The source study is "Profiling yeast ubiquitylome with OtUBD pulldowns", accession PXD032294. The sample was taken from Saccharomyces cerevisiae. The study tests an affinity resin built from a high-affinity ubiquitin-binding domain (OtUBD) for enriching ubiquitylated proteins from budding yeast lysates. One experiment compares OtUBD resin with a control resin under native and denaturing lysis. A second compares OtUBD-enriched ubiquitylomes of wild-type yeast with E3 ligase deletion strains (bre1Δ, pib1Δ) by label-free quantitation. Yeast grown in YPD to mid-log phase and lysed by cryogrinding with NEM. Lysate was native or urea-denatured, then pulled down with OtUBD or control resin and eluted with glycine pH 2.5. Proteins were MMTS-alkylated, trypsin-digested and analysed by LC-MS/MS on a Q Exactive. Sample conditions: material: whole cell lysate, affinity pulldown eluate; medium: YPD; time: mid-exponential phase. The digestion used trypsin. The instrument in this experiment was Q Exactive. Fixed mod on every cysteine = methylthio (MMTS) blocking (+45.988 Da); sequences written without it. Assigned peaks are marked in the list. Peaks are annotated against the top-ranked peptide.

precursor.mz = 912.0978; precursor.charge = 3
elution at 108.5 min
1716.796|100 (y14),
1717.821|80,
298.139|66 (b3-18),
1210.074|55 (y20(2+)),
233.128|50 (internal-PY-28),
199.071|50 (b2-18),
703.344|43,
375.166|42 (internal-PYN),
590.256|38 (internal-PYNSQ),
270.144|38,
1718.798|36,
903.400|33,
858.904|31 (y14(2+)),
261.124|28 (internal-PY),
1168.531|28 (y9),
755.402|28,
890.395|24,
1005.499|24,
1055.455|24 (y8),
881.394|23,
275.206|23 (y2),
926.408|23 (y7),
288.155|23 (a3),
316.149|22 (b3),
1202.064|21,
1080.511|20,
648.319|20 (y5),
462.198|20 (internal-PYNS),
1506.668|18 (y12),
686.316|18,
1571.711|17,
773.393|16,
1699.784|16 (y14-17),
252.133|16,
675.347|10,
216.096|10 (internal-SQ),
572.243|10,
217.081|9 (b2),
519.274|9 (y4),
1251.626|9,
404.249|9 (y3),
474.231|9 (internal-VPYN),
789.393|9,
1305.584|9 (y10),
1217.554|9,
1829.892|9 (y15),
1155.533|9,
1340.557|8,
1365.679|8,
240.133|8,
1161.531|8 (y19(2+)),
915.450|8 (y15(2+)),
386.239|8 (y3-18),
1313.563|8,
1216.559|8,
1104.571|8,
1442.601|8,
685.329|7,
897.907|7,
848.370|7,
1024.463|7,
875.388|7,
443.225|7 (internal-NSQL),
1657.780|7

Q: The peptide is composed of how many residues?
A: 23 amino acid residues.

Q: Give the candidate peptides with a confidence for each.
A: (ac)-SSVPYNSQLPISNHLEYDEDEKK (prob. 0.99)

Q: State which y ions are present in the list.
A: y2, y3, y4, y5, y7, y8, y9, y10, y12, y14, y15, y19 and y20.

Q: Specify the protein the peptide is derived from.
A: Probable alpha-1,6-mannosyltransferase MNN10 (MNN10, P50108), residues 2 to 24.

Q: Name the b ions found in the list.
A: b2 and b3.

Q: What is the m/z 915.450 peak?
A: You are looking at y15(2+) at m/z 915.450, which corresponds to the last 15 residues (LPISNHLEYDEDEKK), charge 2+.